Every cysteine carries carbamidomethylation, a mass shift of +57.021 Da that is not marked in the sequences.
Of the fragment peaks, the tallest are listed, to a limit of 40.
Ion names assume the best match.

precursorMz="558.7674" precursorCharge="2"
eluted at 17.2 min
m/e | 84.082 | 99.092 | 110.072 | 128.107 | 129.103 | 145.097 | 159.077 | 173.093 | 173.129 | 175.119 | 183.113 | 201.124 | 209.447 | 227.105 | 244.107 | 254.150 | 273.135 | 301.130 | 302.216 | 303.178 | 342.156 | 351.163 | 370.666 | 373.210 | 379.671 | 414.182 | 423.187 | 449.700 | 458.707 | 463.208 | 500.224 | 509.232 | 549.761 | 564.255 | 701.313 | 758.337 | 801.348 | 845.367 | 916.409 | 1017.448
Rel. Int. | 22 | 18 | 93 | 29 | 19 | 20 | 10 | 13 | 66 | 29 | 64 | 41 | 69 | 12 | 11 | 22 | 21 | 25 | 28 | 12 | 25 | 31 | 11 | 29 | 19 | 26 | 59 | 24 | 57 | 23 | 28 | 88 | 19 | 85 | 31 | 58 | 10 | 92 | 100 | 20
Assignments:
m/z 175.12: y1 +R
m/z 303.18: y2 +Q
m/z 463.21: y3 +C
m/z 564.26: y4 +T
m/z 701.31: y5 +H
m/z 351.16: y5^2+
m/z 758.34: y6 +G
m/z 379.67: y6^2+
m/z 845.37: y7 +S
m/z 423.19: y7^2+
m/z 916.41: y8 +A
m/z 458.71: y8^2+
m/z 1017.45: y9 +T
m/z 509.23: y9^2+
m/z 201.12: b2 +VT
m/z 342.16: y5-H2O^2+
m/z 370.67: y6-H2O^2+
m/z 414.18: y7-H2O^2+
m/z 449.70: y8-H2O^2+
m/z 500.22: y9-H2O^2+
m/z 183.11: b2-H2O
m/z 254.15: b3-H2O
m/z 173.13: a2
m/z 549.76: precursor-H2O^2+
m/z 145.10: int(TA-CO)
m/z 159.08: int(AS)
m/z 173.09: int(TA)
m/z 110.07: H immonium
Best hit: VTASGHTCQR, secure, 99%
Modified residues: only the fixed ones
Elemental formula: C43H73N17O16S
Explained intensity: 80%
Bonds covered: 9 of 9
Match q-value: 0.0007
Neutral mass: 1115.520 Da
Termini: one end was not made by the enzyme
Stretches of unproven order: none

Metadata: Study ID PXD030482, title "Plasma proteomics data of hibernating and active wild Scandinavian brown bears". The biological material was derived from Ursus arctos arctos. Recorded for this sample: material: blood plasma (EDTA); extract: 50K MWCO filter permeate. Protease for the digest: trypsin. Recorded with HCD fragmentation (instrument: Q Exactive HF).